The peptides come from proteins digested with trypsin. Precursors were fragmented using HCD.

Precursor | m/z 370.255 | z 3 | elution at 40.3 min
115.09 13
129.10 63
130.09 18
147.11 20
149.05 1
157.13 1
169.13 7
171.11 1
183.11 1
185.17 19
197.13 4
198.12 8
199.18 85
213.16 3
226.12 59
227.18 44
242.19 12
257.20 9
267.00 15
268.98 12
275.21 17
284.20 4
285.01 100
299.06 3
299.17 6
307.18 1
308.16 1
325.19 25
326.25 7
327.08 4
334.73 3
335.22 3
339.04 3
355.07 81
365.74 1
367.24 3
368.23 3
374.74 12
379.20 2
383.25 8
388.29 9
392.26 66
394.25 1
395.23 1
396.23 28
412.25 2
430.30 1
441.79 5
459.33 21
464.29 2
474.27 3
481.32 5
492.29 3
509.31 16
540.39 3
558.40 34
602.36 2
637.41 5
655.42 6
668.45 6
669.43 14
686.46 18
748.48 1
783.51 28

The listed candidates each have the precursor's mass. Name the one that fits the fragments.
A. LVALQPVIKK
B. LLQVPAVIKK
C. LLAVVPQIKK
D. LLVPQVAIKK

D (LLVPQVAIKK).

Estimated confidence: high, 99%
Fragment annotation:
m/z 129.10: y1-H2O
m/z 130.09: y1-NH3
m/z 147.11: y1
m/z 169.13: int VP-CO
m/z 171.11: int VA
m/z 185.17: int LV-CO
m/z 197.13: int VP
m/z 198.12: int PQ-CO
m/z 199.18: a2
m/z 213.16: int LV
m/z 226.12: int PQ
m/z 227.18: b2
m/z 242.19: int IK
m/z 257.20: y2-H2O
m/z 275.21: y2
m/z 284.20: int VAI
m/z 299.17: int QVA
m/z 325.19: int VPQ
m/z 326.25: b3
m/z 335.22: y6-NH3++
m/z 388.29: y3
m/z 392.26: y7++
m/z 396.23: int PQVA
m/z 441.79: y8++
m/z 459.33: y4
m/z 509.31: int PQVAI
m/z 558.40: y5
m/z 637.41: int PQVAIK
m/z 669.43: y6-NH3
m/z 686.46: y6
m/z 783.51: y7